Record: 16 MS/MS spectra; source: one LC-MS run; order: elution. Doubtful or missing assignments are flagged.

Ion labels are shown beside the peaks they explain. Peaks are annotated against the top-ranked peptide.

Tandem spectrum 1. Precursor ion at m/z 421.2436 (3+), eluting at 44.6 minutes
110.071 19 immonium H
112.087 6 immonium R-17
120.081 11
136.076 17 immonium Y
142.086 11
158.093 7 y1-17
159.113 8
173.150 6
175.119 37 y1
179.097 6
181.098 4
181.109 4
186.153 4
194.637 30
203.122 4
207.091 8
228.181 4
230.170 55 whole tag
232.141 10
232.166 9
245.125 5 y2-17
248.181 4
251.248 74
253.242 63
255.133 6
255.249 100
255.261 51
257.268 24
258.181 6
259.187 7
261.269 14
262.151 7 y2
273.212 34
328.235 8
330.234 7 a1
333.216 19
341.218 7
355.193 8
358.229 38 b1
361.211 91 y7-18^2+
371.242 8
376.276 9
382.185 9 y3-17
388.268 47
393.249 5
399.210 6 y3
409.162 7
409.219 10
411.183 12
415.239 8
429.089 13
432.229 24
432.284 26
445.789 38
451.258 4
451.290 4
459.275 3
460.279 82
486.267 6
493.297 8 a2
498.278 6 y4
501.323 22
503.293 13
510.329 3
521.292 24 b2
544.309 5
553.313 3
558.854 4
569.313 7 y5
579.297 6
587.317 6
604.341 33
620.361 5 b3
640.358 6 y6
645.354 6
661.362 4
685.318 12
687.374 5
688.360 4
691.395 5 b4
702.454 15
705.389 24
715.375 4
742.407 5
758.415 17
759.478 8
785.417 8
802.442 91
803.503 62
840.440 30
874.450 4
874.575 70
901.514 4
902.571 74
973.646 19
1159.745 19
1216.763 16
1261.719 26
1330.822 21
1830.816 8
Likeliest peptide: (tmt)-QYVAAVHSR isolated at M+2
Confidence in the match: near certain
Modifications: a TMT 6/10/11-plex tag on the N-terminus | Protein: Nucleoporin 205 (A0A3Q2CDR8) | Protein's organism: Cyprinodon variegatus | Order not shown by the fragments: none

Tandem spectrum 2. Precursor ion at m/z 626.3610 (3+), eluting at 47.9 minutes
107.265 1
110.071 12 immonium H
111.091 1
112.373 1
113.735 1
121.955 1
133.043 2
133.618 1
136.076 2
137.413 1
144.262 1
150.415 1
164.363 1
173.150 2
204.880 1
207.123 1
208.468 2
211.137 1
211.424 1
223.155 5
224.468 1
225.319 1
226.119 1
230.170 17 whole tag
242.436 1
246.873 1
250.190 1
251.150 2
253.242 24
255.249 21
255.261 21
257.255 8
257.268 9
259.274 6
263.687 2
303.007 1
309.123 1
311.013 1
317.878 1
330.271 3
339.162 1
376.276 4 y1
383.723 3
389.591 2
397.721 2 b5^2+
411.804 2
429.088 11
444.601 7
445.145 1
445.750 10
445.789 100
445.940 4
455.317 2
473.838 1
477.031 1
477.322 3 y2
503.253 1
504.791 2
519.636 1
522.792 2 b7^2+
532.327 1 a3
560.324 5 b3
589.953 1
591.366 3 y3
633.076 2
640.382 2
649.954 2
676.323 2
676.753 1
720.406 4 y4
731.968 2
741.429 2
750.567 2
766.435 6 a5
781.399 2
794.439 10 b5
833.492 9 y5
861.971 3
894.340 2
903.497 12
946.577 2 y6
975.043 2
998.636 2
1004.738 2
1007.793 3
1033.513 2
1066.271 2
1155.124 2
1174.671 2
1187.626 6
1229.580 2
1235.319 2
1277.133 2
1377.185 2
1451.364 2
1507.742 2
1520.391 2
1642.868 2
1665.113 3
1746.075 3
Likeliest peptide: SDK(tmt)PHHILENTK(tmt)
Confidence in the match: very likely
Modifications: a TMT 6/10/11-plex tag on K3 and a TMT 6/10/11-plex tag on K12 | Protein: alcohol dehydrogenase (NADP(+)) (A0A3Q2DG47) | Protein's organism: Cyprinodon variegatus | Order not shown by the fragments: S1-K3, P4-H5

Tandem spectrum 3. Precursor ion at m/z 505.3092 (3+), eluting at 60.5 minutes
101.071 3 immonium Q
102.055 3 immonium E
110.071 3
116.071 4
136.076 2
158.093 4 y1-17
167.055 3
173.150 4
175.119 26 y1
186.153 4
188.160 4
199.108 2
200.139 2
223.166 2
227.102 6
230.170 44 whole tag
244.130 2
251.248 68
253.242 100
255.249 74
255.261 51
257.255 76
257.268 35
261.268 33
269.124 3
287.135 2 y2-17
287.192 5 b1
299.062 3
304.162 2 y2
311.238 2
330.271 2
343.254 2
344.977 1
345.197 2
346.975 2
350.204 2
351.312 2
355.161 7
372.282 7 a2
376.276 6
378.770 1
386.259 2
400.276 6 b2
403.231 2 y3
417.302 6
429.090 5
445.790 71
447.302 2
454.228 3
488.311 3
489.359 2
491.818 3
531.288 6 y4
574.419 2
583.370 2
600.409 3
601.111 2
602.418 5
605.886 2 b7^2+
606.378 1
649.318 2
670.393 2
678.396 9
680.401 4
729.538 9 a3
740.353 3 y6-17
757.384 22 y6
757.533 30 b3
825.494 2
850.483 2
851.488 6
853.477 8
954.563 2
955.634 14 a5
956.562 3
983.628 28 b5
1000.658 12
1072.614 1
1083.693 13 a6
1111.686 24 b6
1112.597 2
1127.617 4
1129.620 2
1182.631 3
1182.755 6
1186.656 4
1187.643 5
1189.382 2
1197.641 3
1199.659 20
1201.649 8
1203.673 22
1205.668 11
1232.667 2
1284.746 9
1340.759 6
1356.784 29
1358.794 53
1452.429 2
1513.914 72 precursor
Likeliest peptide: (tmt)-GLK(tmt)PEQVER
Confidence in the match: near certain
Modifications: a TMT 6/10/11-plex tag on the N-terminus and a TMT 6/10/11-plex tag on K3 | Protein: Aspartate aminotransferase (A0A3Q2FD41) | Protein's organism: Cyprinodon variegatus | Order not shown by the fragments: P4-E5

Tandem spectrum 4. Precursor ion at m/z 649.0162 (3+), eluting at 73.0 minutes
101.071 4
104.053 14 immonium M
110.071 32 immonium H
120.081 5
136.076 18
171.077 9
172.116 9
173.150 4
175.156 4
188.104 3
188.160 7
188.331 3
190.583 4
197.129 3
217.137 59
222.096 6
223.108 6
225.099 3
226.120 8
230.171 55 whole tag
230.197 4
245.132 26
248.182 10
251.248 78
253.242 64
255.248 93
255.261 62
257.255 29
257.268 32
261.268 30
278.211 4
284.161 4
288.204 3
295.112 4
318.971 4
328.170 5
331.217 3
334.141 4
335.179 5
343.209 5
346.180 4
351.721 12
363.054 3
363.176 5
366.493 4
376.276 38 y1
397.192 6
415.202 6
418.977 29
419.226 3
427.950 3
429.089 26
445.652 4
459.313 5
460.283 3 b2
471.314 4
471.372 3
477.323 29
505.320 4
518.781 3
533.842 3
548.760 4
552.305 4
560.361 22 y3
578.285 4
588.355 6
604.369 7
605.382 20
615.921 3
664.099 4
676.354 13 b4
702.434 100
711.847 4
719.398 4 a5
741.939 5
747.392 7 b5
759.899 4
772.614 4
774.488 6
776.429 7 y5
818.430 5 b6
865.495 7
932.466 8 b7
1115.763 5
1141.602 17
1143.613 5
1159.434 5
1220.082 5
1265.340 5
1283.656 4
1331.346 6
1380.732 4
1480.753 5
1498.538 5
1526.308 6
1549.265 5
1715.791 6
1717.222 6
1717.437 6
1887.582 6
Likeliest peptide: (tmt)-VMTDAANVHSEPSK(tmt) isolated at M+1
Confidence in the match: likely

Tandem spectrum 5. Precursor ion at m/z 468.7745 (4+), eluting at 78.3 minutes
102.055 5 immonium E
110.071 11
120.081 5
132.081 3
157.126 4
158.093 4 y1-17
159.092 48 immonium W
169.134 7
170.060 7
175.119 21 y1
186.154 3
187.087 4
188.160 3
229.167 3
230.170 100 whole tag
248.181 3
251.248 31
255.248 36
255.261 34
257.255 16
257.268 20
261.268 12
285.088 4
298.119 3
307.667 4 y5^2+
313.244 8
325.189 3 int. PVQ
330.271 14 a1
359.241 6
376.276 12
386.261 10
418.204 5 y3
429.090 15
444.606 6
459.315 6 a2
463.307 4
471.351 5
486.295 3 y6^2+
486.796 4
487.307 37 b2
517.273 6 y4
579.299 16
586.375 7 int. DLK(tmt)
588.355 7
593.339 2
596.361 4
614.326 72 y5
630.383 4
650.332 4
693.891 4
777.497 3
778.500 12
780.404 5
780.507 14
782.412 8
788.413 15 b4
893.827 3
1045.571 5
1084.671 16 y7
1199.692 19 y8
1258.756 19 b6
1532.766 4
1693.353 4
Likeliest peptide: K(tmt)EWDLK(tmt)PVQDR
Confidence in the match: likely
Could also be: (tmt)-KEWDLK(tmt)PVQDR, long shot
Too few site-determining ions to place the modification firmly.

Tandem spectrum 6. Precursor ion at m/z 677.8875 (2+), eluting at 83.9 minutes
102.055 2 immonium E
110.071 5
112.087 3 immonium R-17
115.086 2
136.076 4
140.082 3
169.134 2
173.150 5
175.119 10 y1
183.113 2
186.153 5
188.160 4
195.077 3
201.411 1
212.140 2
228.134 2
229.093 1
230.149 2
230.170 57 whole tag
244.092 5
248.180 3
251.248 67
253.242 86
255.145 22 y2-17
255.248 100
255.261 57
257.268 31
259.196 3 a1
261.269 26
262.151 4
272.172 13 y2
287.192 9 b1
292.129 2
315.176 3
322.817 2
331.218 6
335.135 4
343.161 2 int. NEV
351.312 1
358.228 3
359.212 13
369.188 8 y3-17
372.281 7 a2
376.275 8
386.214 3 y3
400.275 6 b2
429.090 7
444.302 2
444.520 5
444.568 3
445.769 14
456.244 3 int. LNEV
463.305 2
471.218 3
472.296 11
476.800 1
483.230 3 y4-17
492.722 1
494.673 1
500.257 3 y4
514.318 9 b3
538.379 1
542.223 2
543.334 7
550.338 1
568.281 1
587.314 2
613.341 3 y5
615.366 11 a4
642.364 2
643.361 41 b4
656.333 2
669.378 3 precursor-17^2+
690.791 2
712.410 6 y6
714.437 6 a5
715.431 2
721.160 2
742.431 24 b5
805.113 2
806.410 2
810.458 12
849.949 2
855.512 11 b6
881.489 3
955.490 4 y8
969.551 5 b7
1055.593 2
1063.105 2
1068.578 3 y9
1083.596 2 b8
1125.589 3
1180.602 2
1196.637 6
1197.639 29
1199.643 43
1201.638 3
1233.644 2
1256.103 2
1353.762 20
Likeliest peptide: (tmt)-GLNEVINNPR
Confidence in the match: near certain
Modifications: a TMT 6/10/11-plex tag on the N-terminus | Order not shown by the fragments: none

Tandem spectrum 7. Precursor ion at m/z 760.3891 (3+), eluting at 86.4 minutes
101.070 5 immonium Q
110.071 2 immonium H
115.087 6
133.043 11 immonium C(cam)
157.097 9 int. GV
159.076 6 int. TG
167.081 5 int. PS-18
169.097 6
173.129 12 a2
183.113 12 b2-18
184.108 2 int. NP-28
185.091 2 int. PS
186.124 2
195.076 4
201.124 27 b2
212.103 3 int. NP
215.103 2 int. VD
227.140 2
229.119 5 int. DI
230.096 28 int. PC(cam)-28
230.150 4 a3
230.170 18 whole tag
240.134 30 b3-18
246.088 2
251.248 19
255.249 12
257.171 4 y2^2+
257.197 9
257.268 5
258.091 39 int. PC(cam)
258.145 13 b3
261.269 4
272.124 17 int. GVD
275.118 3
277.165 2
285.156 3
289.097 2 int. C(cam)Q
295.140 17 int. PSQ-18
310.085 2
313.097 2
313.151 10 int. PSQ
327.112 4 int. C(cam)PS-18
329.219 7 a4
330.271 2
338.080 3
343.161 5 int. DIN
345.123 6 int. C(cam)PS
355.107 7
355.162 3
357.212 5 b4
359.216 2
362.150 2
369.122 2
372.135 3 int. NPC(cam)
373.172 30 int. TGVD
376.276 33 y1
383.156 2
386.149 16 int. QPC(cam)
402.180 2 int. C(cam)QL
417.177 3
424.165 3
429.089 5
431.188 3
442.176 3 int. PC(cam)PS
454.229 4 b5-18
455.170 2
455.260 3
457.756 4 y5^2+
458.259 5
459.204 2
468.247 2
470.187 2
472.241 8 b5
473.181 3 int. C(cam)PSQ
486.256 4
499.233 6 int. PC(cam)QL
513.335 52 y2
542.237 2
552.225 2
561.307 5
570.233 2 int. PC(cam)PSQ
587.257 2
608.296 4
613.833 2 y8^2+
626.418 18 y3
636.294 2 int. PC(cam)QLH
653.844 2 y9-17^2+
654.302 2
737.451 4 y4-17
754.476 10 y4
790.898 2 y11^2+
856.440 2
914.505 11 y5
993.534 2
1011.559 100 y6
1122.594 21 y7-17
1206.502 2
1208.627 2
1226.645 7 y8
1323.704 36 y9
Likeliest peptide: VTGVDINPC(cam)PSQPC(cam)QLHK(tmt)
Confidence in the match: near certain
Modifications: carbamidomethylation on C9, carbamidomethylation on C14 and a TMT 6/10/11-plex tag on K18 | Order not shown by the fragments: V1-T2, I6-N7, P8-C9, S11-Q12

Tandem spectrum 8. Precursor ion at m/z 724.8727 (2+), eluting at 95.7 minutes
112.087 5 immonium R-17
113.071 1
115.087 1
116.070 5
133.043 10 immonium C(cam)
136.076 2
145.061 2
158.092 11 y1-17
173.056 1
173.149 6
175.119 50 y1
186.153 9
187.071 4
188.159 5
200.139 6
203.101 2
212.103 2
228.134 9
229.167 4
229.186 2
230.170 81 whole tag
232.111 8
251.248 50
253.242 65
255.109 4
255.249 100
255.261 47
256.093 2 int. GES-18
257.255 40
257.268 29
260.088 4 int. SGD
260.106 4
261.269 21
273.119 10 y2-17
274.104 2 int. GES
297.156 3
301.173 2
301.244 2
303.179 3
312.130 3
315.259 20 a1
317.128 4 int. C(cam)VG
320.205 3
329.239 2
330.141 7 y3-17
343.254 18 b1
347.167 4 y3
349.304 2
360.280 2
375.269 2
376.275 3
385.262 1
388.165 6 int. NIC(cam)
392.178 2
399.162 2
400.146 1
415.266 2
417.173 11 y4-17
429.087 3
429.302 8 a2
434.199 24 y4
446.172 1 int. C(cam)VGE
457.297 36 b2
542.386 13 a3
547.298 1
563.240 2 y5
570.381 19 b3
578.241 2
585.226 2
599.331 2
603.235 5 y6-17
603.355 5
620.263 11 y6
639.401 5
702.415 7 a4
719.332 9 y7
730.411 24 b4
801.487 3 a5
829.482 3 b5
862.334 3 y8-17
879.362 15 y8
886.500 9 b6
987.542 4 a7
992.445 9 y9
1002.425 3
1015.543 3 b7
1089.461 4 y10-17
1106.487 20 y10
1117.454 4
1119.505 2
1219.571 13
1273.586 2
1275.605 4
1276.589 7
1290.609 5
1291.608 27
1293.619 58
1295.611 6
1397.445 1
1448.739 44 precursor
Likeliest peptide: (tmt)-LNIC(cam)VGESGDR
Confidence in the match: near certain
Modifications: a TMT 6/10/11-plex tag on the N-terminus and carbamidomethylation on C4 | Protein: Large ribosomal subunit protein uL5 (A0A3Q2DCD6) | Protein's organism: Cyprinodon variegatus | Order not shown by the fragments: G9-D10

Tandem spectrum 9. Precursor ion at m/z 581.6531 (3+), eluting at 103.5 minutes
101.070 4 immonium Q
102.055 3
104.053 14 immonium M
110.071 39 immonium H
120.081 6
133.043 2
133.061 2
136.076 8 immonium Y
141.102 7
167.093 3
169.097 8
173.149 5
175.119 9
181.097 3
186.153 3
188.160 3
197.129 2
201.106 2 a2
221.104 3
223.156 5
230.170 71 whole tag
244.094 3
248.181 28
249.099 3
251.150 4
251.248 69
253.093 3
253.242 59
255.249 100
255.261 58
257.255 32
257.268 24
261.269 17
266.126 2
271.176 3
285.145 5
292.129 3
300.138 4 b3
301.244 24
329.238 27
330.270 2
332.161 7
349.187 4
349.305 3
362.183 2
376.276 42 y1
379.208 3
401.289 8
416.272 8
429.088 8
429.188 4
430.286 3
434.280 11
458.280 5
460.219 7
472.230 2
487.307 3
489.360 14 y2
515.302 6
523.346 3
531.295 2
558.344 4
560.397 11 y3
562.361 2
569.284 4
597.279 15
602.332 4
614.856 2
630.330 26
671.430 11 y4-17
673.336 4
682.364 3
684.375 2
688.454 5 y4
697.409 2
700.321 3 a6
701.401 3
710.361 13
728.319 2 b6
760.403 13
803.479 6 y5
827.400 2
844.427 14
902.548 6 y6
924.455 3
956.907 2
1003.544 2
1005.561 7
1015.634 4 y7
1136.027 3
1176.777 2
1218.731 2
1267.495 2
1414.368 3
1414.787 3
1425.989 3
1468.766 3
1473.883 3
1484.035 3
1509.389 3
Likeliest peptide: MPAYQHLVDQAIK(tmt)
Confidence in the match: very likely
Modifications: a TMT 6/10/11-plex tag on K13 | Protein: Transaldolase (A0A3Q2DC91) | Protein's organism: Cyprinodon variegatus | Order not shown by the fragments: M1-A3, Y4-H6

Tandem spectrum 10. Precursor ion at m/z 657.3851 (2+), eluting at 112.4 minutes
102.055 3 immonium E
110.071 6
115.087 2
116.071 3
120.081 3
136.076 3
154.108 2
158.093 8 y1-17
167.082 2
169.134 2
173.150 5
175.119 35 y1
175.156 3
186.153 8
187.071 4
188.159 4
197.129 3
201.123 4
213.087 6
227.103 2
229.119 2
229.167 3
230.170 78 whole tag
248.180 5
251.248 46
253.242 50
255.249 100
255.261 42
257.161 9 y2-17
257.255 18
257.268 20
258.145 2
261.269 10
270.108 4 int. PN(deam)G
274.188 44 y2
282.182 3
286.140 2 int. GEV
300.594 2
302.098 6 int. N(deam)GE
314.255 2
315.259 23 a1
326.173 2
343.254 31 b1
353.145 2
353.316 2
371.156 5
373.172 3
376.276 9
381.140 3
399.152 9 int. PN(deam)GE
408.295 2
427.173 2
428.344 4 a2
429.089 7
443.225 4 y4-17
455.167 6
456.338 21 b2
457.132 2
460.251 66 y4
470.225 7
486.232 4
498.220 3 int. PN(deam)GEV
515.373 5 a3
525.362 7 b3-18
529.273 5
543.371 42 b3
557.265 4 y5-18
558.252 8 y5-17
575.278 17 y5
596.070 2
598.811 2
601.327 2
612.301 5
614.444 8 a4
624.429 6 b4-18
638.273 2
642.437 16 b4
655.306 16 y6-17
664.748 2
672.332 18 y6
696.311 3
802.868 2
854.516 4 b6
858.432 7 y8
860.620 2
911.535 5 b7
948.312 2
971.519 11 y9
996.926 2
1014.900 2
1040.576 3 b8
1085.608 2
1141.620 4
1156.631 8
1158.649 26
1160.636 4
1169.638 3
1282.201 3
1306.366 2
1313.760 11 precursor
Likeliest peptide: (tmt)-LLSVPN(deam)GEVR
Confidence in the match: near certain
Modifications: a TMT 6/10/11-plex tag on the N-terminus and deamidation on N6 | Protein: Carboxylic ester hydrolase (A0A3Q2DB06) | Protein's organism: Cyprinodon variegatus | Order not shown by the fragments: none

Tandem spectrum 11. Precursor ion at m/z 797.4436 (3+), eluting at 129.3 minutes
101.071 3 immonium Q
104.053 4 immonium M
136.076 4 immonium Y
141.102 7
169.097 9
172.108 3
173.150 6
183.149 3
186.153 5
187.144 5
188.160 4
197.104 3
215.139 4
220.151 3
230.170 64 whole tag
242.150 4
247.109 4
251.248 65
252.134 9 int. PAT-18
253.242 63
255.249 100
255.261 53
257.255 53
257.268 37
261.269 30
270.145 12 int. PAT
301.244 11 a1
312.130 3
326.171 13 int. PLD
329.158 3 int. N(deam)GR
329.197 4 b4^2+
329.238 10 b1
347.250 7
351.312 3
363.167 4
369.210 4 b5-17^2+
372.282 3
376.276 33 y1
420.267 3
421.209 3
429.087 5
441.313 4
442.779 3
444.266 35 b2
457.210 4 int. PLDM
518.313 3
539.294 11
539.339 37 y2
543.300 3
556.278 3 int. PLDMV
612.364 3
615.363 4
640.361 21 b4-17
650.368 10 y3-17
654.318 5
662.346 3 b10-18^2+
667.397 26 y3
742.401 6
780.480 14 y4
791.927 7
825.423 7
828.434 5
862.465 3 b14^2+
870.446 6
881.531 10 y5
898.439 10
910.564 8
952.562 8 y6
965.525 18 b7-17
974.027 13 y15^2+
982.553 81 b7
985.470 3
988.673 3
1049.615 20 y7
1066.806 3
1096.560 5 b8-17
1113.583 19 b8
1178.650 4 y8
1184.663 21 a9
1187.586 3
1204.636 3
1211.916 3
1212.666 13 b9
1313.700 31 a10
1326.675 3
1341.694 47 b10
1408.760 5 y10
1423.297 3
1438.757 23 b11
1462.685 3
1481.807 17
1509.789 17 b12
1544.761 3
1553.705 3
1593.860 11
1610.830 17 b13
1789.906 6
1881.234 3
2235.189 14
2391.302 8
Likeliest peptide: (tmt)-VN(deam)GRPLDMVEPATLQYK(tmt)
Confidence in the match: near certain
Modifications: a TMT 6/10/11-plex tag on the N-terminus, deamidation on N2 and a TMT 6/10/11-plex tag on K17 | Protein: Small ribosomal subunit protein uS9 (A0A3Q2EBC2) | Protein's organism: Cyprinodon variegatus | Order not shown by the fragments: G3-R4, P5-D7

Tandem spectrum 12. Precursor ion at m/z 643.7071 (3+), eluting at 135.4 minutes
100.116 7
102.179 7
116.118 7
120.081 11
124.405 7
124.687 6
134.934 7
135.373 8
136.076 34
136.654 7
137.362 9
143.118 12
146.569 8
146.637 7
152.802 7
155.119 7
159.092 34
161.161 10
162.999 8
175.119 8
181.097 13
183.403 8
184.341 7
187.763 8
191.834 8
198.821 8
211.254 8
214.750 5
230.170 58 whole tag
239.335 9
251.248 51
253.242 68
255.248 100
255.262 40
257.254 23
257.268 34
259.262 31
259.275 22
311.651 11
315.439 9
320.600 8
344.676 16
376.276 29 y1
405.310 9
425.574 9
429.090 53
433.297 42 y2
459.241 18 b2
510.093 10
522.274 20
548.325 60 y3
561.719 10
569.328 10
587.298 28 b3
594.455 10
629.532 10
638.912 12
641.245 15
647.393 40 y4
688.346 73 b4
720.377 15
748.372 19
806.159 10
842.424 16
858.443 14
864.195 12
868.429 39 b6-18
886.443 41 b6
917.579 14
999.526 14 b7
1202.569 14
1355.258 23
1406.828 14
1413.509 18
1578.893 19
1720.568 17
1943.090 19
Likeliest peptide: (tmt)-DNQTPTLLGIVN(deam)GK(tmt)
Confidence in the match: very likely
Modifications: a TMT 6/10/11-plex tag on the N-terminus, deamidation on N12 and a TMT 6/10/11-plex tag on K14 | Protein: 1-acylglycerol-3-phosphate O-acyltransferase 3 (A0A3Q2D6Z4) | Protein's organism: Cyprinodon variegatus | Order not shown by the fragments: D1-N2, P5-T6, L8-I10

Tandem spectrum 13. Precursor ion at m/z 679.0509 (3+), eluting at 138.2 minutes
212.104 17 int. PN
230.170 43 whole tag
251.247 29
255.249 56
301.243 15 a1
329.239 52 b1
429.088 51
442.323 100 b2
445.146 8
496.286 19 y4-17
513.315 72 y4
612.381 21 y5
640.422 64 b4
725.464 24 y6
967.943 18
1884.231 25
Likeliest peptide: (tmt)-VIPTPNN(deam)GSAELVPLQR
Confidence in the match: likely
Could also be: (tmt)-VIPTPN(deam)NGSAELVPLQR, long shot

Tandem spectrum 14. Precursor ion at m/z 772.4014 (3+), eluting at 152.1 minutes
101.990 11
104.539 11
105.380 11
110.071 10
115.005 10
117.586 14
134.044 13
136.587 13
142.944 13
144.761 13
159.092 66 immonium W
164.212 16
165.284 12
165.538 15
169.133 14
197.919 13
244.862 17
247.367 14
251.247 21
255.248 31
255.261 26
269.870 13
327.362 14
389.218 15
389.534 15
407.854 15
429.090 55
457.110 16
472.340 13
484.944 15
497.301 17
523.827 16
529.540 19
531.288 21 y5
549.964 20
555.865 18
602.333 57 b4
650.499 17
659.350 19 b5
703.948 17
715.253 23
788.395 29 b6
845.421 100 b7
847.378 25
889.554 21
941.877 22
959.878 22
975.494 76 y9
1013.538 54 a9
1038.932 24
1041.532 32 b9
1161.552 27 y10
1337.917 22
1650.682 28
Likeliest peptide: (tmt)-GLSN(deam)GEGPVIWPSPYGVAER
Confidence in the match: very likely
Modifications: a TMT 6/10/11-plex tag on the N-terminus and deamidation on N4 | Order not shown by the fragments: G1-N4, P8-V9, P12-Y15, G16-R20

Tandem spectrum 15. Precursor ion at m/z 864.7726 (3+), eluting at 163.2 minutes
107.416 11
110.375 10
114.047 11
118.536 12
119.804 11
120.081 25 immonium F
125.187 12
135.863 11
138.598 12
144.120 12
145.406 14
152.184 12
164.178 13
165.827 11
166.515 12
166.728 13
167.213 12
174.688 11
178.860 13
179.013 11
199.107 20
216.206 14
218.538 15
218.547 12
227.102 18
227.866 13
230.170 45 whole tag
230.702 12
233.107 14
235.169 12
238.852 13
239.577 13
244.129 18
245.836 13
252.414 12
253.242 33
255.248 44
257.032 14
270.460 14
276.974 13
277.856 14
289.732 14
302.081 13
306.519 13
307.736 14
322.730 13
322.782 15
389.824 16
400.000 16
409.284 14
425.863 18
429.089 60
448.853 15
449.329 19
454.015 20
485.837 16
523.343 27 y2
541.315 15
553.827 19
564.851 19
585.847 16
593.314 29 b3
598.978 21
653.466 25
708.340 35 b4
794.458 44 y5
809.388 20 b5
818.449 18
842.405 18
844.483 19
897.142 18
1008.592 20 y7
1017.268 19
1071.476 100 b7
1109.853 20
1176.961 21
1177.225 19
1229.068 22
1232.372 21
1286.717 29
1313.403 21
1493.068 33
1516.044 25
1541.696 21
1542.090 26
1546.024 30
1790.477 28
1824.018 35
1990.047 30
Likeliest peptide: (tmt)-FTDDTFDPEQSATIGVDFK(tmt) isolated at M+1
Confidence in the match: likely

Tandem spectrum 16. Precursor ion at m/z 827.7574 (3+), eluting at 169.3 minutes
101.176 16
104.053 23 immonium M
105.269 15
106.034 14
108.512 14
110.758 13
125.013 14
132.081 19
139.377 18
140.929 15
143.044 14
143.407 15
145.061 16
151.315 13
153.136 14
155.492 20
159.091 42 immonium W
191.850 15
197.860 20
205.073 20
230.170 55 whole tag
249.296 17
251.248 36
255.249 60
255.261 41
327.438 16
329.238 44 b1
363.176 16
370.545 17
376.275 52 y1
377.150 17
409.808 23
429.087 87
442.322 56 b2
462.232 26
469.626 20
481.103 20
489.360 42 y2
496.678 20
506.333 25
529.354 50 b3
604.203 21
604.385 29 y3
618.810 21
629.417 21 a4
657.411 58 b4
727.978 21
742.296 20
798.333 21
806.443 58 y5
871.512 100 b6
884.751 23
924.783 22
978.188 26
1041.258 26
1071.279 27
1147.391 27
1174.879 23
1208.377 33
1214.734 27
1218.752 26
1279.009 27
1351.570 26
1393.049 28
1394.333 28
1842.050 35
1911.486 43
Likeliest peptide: (tmt)-VLSQVDISN(deam)GMDWSDDLK(tmt)
Confidence in the match: very likely
Modifications: a TMT 6/10/11-plex tag on the N-terminus, deamidation on N9 and a TMT 6/10/11-plex tag on K18 | Order not shown by the fragments: V5-D6, I7-W13, S14-D15

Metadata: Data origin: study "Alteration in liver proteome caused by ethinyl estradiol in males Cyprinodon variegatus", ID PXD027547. Sample: Cyprinodon variegatus. Conditions of this sample: run type: fraction series; material: liver; sex: male; TMT mix: 5 ethinyl estradiol 100 ng/L pools and 5 solvent control (DMSO) pools; time: 7 days exposure. Protein digestion was performed with trypsin. MS/MS acquired on LTQ Orbitrap Elite.